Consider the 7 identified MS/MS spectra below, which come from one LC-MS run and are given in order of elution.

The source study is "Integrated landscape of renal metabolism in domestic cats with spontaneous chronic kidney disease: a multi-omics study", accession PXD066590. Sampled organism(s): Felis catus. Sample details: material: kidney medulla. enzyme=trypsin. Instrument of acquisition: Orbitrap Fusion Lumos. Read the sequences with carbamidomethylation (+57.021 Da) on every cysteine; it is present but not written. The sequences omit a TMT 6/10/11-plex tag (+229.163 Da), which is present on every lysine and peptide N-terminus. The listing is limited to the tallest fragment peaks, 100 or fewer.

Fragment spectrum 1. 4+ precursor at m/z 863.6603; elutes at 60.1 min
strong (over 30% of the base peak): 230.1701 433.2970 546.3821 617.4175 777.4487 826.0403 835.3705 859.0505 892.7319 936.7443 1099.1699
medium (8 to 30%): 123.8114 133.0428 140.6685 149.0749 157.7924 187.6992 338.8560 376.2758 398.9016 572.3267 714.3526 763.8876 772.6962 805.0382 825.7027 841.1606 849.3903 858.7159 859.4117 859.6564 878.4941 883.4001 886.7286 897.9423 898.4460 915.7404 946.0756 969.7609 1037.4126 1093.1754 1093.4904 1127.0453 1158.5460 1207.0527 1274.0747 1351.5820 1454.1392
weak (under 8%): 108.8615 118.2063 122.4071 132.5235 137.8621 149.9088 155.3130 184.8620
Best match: CRPPVGCEELVREPGCGCCATCALGK (0.90)
Formula: C134[13C]8H237N41[15N]2O44S6
Fragment annotation: 433.2970 [y(2)]; 617.4175 [y(4)]; 777.4487 [y(5)]; 546.3821 [y(3)]; 230.1701 [tag ion]; 859.0505 [b(20)^3 isotope]; 859.6564 [p-NH3^4 isotope]; 859.4117 [p-NH3^4]; 878.4941 [y(6)]; 763.8876 [b(11)^2]; 376.2758 [y(1)]; 133.0428 [immonium C(cam)]; 714.3526 [b(10)^2]; 858.7159 [b(20)^3]; 897.9423 [b(13)-NH3^2]

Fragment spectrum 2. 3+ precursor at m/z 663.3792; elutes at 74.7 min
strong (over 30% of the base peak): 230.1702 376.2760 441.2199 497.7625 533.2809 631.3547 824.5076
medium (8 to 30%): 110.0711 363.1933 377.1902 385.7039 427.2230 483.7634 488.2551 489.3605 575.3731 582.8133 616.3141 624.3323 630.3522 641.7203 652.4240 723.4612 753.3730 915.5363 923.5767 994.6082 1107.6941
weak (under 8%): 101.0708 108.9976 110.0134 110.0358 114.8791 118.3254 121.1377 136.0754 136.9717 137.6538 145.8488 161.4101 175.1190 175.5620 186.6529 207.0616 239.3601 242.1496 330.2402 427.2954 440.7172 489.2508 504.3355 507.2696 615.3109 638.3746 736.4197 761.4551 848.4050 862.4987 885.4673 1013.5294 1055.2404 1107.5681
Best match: EEQHQLAVTAYLK (0.99)
Formula: C84[13C]8H148N20[15N]2O26
Fragment annotation: 441.2199 [b(5)^2]; 376.2760 [y(1)]; 497.7625 [b(6)^2]; 533.2809 [b(7)^2]; 230.1702 [tag ion]; 824.5076 [y(5)]; 616.3141 [b(3)]; 753.3730 [b(4)]; 652.4240 [y(3)]; 377.1902 [b(4)^2]; 489.3605 [y(2)]; 110.0711 [immonium H]; 723.4612 [y(4)]; 923.5767 [y(6)]; 994.6082 [y(7)]; 1107.6941 [y(8)]; 488.2551 [b(2)]; 582.8133 [b(8)^2]; 624.3323 [b(9)-H2O^2]; 101.0708 [immonium Q]; 136.0754 [immonium Y]; 489.2508 [b(6)-NH3^2]; 242.1496 [internal-QL]; 507.2696 [internal-QHQL]
Probable second peptide in the scan: QVGQENQLTWAQK, charge 3, m/z 663.37; its peaks: 504.3355 [y(2)]; 575.3731 [y(3)]; 761.4551 [y(4)]; 862.4987 [y(5)]; 885.4673 [b(6)]

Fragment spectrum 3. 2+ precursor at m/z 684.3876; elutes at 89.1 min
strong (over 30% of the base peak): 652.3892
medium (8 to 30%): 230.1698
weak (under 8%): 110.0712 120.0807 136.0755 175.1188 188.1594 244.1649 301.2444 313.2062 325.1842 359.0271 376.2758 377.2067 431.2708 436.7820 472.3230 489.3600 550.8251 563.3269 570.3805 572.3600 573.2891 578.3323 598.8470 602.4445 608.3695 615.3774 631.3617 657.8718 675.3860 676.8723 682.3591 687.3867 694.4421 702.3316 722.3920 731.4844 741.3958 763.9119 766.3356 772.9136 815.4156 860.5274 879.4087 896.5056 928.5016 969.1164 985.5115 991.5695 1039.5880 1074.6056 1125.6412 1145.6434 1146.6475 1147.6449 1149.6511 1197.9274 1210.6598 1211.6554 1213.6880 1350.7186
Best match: M(+15.99)MEEILK (0.90)
Formula: C54[13C]8H108N10[15N]2O17S2
Fragment annotation: 652.3892 [p-CH4SO^2]; 230.1698 [tag ion]; 376.2758 [y(1)]; 991.5695 [y(6)]; 815.4156 [b(5)-CH4SO]; 928.5016 [b(6)-CH4SO]; 702.3316 [b(4)-CH4SO]; 489.3600 [y(2)]; 602.4445 [y(3)]; 573.2891 [b(3)-CH4SO]; 860.5274 [y(5)]; 731.4844 [y(4)]; 879.4087 [b(5)]; 675.3860 [p-H2O^2]; 377.2067 [b(1)]; 766.3356 [b(4)]

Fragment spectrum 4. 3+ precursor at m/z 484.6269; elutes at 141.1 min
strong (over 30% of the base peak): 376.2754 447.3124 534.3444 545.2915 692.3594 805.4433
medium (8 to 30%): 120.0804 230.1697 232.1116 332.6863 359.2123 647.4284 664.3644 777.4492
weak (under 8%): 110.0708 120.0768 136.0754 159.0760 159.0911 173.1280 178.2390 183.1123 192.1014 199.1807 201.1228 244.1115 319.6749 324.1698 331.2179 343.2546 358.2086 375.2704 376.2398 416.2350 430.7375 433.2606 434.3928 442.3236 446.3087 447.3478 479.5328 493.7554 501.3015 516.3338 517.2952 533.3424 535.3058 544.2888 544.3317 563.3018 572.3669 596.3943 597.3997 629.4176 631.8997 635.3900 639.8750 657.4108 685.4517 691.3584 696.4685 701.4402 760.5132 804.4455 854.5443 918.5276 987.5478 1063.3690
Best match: EWFLLSAK (0.99)
Formula: C65[13C]8H112N12[15N]2O16
Fragment annotation: 692.3594 [b(3)]; 534.3444 [y(3)]; 805.4433 [b(4)]; 376.2754 [y(1)]; 545.2915 [b(2)]; 447.3124 [y(2)]; 647.4284 [y(4)]; 664.3644 [a(3)]; 230.1697 [tag ion]; 359.2123 [b(1)]; 120.0804 [immonium F]; 777.4492 [a(4)]; 517.2952 [a(2)]; 629.4176 [y(4)-H2O]; 331.2179 [a(1)]; 918.5276 [b(5)]; 516.3338 [y(3)-H2O]; 173.1280 [internal-LS-CO]; 159.0760 [internal-SA]; 760.5132 [y(5)]; 183.1123 [internal-LS-H2O]; 159.0911 [immonium W]; 201.1228 [internal-LS]; 987.5478 [b(6)-H2O]

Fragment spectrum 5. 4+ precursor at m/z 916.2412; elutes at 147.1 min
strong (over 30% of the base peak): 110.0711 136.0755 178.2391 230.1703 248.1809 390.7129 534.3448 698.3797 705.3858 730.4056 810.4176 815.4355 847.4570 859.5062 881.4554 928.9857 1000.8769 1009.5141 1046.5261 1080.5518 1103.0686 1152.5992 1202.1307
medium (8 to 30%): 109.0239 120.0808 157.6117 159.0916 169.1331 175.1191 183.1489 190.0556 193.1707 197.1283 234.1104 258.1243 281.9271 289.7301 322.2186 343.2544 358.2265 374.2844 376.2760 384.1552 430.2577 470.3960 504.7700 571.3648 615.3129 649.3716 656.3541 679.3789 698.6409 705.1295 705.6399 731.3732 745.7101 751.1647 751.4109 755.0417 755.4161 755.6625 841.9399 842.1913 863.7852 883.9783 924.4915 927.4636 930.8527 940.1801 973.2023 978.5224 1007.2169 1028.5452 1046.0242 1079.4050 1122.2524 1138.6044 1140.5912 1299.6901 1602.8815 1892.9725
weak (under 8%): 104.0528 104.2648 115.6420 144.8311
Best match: QPCPSQYSAIKEEDLVVWVDPLDGTK (0.90)
Formula: C156[13C]12H264N35[15N]3O50S
Fragment annotation: 1046.5261 [b(14)^2]; 1152.5992 [b(16)^2]; 230.1703 [tag ion]; 1103.0686 [b(15)^2]; 859.5062 [y(6)]; 136.0755 [immonium Y]; 534.3448 [y(3)]; 1202.1307 [b(17)^2]; 376.2760 [y(1)]; 615.3129 [b(3)]; 924.4915 [b(12)^2]; 649.3716 [y(4)]; 159.0916 [immonium W]; 358.2265 [b(1)]; 430.2577 [y(6)^2]; 927.4636 [b(6)]; 731.3732 [internal-KEED]

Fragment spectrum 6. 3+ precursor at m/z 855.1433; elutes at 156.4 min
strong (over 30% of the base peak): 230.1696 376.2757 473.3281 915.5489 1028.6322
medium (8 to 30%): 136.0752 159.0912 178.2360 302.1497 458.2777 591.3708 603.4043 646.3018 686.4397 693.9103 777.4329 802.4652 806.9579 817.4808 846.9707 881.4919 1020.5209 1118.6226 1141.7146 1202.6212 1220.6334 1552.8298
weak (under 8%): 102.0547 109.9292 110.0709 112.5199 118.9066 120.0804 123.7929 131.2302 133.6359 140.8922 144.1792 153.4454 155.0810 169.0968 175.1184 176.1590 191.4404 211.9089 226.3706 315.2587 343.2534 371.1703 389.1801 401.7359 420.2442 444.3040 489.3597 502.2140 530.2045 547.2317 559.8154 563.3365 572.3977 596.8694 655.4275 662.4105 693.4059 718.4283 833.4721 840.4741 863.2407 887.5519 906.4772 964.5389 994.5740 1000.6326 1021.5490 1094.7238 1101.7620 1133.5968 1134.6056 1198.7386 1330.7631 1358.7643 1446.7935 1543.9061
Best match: LTFPGGLLIGCSPGFMNVPK (0.99)
Formula: C113[13C]8H193N25[15N]2O29S2
Fragment annotation: 473.3281 [y(2)]; 915.5489 [b(7)]; 1028.6322 [b(8)]; 376.2757 [y(1)]; 230.1696 [tag ion]; 802.4652 [b(6)]; 591.3708 [b(3)]; 1141.7146 [b(9)]; 817.4808 [y(5)]; 646.3018 [internal-PGFMNV]; 686.4397 [y(4)]; 1118.6226 [y(8)]; 302.1497 [internal-FPG]; 887.5519 [a(7)]; 120.0804 [immonium F]; 572.3977 [y(3)]; 1198.7386 [b(10)]; 343.2534 [b(1)]; 444.3040 [b(2)]; 547.2317 [internal-PGFMN]; 1000.6326 [a(8)]; 1358.7643 [b(11)]; 559.8154 [y(8)^2]; 389.1801 [internal-SPGF]; 155.0810 [internal-PG]; 315.2587 [a(1)]

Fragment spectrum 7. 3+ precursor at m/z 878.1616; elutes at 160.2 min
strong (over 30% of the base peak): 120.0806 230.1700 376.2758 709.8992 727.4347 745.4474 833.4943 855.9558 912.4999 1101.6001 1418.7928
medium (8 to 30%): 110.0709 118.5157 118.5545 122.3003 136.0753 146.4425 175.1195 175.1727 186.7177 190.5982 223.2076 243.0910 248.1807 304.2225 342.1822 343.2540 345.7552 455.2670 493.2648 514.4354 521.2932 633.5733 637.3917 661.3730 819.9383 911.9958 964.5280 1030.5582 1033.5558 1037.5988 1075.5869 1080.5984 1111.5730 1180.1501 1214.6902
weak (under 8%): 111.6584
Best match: ILM(+15.99)AAPGMAIPPFIMNTLEK (0.90)
Formula: C115[13C]8H204N24[15N]2O30S3
Fragment annotation: 709.8992 [y(10)^2]; 376.2758 [y(1)]; 230.1700 [tag ion]; 745.4474 [b(5)]; 1101.6001 [b(9)]; 1418.7928 [y(10)]; 120.0806 [immonium F]; 727.4347 [b(5)-H2O]; 833.4943 [y(5)]; 1214.6902 [b(10)]; 455.2670 [internal-IPPF]; 964.5280 [y(6)]; 1030.5582 [b(8)]; 1037.5988 [b(9)-CH4SO]; 343.2540 [b(1)]; 661.3730 [y(9)^2]; 342.1822 [internal-PPF]